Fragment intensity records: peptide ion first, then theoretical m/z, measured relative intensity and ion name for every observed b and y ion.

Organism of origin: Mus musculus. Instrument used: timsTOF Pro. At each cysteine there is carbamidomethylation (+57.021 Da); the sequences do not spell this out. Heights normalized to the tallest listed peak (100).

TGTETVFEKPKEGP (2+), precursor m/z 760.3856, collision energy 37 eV
389.167 [100%] (b4),
430.230 [68%] (y4),
527.282 [73%] (y5),
589.283 [36%] (b6),
655.377 [22%] (y6),
736.351 [43%] (b7),
784.420 [62%] (y7),
865.394 [35%] (b8),
931.488 [62%] (y8),
993.489 [28%] (b9),
1030.557 [48%] (y9)

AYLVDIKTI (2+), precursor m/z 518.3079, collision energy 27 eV
348.192 [18%] (b3),
361.245 [34%] (y3),
447.260 [24%] (b4),
474.329 [51%] (y4),
562.287 [30%] (b5),
589.356 [46%] (y5),
675.371 [18%] (b6),
688.424 [100%] (y6),
801.508 [53%] (y7),
904.514 [26%] (b8)

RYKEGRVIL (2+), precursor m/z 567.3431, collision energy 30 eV
448.267 [46%] (b3),
557.377 [100%] (y5),
577.309 [89%] (b4),
634.331 [30%] (b5),
686.420 [54%] (y6),
790.432 [22%] (b6),
814.515 [64%] (y7),
977.578 [90%] (y8)

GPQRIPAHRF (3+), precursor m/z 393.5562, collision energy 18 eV
314.172 [39%] (y5^2+),
322.187 [30%] (y2),
325.193 [23%] (b6^2+),
360.711 [31%] (b7^2+),
439.241 [34%] (b4),
448.764 [27%] (y7^2+),
459.246 [43%] (y3),
512.794 [62%] (y8^2+),
530.283 [92%] (y4),
552.325 [40%] (b5),
561.320 [32%] (y9^2+),
627.336 [100%] (y5),
720.415 [30%] (b7),
740.420 [15%] (y6)